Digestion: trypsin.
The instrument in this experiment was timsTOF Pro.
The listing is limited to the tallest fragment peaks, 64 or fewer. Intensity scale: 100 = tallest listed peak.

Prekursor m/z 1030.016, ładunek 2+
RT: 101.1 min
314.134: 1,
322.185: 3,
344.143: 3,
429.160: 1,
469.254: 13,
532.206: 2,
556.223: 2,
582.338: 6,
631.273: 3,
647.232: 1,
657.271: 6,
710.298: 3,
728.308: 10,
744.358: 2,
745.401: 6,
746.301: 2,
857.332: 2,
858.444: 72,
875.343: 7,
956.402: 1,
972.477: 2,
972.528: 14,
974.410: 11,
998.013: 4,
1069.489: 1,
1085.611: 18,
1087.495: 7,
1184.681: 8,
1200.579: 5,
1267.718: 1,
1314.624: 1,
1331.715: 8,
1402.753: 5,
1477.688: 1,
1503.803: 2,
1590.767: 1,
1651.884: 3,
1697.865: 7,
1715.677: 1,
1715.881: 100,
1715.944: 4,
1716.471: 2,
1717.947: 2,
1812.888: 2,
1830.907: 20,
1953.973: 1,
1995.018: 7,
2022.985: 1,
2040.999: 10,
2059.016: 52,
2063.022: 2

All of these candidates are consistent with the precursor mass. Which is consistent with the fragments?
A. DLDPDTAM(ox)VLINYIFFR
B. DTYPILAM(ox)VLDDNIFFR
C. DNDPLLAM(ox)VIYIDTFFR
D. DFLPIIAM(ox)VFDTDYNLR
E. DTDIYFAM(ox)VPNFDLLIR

The answer is DLDPDTAM(ox)VLINYIFFR, option A. Counting the matched b and y ions gives 24 for A, 5 for B, 3 for C, 0 for D and 0 for E.

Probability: 99%
Peak annotations: 1715.881: y14 | 858.444: y14++ | 2059.016: precursor | 1830.907: y15 | 1085.611: y8 | 972.528: y7 | 469.254: y3 | 974.410: b9 | 728.308: b7 | 1331.715: y10 | 1184.681: y9 | 1087.495: b10 | 1697.865: y14-H2O | 875.343: b8 | 582.338: y4 | 657.271: b6 | 745.401: y5 | 1200.579: b11 | 1402.753: y11 | 998.013: precursor-CH4SO++ | 710.298: b7-H2O | 344.143: b3 | 1651.884: y14-CH4SO | 322.185: y2 | 631.273: int(PDTAM(ox)V) | 1812.888: y15-H2O | 1503.803: y12 | 532.206: int(PDTAM(ox)) | 556.223: b5 | 857.332: b8-H2O | 314.134: int(PDT) | 1069.489: b10-H2O | 956.402: b9-H2O | 1590.767: b14 | 1267.718: y10-CH4SO | 1314.624: b12 | 429.160: int(DPDT) | 1477.688: b13